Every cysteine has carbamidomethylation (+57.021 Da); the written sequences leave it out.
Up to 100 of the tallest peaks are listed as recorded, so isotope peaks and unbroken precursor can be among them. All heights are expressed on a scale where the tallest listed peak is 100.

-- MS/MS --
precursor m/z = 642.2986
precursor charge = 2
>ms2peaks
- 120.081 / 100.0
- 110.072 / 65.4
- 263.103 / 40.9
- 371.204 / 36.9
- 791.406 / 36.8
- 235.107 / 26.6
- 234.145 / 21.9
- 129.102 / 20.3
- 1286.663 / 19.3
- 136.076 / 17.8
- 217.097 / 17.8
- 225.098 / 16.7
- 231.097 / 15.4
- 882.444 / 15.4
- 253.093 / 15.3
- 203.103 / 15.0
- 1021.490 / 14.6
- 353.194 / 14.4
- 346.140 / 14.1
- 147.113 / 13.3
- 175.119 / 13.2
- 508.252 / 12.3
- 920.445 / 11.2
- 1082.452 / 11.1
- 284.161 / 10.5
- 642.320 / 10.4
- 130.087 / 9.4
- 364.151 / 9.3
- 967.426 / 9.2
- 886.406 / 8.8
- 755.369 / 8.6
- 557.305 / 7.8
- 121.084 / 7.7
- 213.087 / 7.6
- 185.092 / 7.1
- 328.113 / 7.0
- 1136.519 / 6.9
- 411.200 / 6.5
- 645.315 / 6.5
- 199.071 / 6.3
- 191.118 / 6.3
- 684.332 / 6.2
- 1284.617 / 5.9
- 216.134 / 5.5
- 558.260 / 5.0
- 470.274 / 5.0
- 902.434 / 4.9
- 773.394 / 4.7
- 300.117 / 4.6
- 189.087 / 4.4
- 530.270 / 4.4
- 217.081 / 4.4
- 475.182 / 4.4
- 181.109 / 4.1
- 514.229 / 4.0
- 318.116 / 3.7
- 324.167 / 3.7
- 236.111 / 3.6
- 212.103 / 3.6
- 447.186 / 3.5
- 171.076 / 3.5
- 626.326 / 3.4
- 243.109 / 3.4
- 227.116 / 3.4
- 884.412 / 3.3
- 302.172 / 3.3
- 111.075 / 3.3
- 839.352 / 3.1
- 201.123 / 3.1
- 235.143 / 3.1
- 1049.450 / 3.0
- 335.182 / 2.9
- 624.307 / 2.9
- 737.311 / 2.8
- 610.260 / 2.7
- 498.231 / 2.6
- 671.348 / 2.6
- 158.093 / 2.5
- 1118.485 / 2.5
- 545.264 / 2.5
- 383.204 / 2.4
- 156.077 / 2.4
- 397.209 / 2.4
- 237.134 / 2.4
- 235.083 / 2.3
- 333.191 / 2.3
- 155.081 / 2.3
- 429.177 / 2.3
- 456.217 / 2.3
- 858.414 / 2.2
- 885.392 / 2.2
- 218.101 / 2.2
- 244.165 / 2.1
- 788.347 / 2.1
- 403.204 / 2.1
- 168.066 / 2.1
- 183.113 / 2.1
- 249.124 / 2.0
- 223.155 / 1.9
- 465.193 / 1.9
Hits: {"FDTEFSSVHSK": "99%"}
PTMs: none
Molecular formula: C57H82N14O20
Theoretical neutral mass: 1282.5830 Da
Precursor error: -0.3 ppm
Matched intensity: 63%
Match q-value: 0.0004
Neutral mass: 1282.583 Da
Order taken from the database: F5-S6
Peaks accounted for: 120.081 (imm F), 110.072 (imm H), 263.103 (b2), 371.204 (y3), 791.406 (y7), 235.107 (a2), 234.145 (y2), 129.102 (y1-H2O), 225.098 (internal HS), 231.097 (internal TE), 203.103 (internal TE-CO), 1021.490 (y9), 353.194 (y3-H2O), 346.140 (b3-H2O), 147.113 (y1), 920.445 (y8), 130.087 (y1-NH3), 364.151 (b3), 557.305 (y5), 121.084 (imm F iso1), 213.087 (internal TE-H2O), 1136.519 (y10), 411.200 (internal SSVH), 199.071 (internal DT-H2O), 216.134 (y2-H2O), 470.274 (y4), 902.434 (y8-H2O), 773.394 (y7-H2O), 189.087 (internal DT-CO), 217.081 (internal DT), 475.182 (b4-H2O), 324.167 (internal SVH), 236.111 (a2 iso1), 626.326 (y6-H2O), 111.075 (imm H iso1), 237.134 (internal VH)

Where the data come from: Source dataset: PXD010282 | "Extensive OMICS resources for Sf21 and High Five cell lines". The study covers Spodoptera frugiperda and Trichoplusia ni. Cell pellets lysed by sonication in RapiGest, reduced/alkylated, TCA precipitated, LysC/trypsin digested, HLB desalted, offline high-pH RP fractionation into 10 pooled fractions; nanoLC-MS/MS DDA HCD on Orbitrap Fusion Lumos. Sample details: strain: Sf21; material: cells; extract: tryptic peptides, high pH reversed-phase prefractionated; method: MaxQuant Andromeda peak list, HCD FTMS. Enzyme used for proteolysis: trypsin. Note that fragments of known charge are reported as if singly charged.